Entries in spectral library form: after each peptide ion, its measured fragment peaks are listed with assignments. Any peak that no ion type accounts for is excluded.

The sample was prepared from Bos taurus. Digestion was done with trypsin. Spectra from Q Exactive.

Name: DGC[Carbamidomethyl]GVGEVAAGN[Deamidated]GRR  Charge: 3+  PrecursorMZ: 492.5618
102.056 3 immonium E
133.044 49 immonium C(cam)
145.062 15 a2
155.046 3 b2-H2O
173.057 22 b2
175.120 19 y1
194.625 3 y3++
214.120 3 int GVG
286.141 12 int VGE
305.092 4 a3
317.129 3 int C[Carbamidomethyl]GV
333.088 23 b3
351.688 9 y7++
388.243 17 y3
390.110 4 b4
401.222 15 y8++
457.230 3 y9-NH3++
465.743 4 y9++
494.254 81 y10++
543.264 6 y5-NH3
543.789 20 y11++
572.299 100 y12++
614.301 3 y6-NH3
652.315 16 y13++
685.340 11 y7-NH3
702.366 3 y7
969.484 3 y10-H2O
Confidence: confident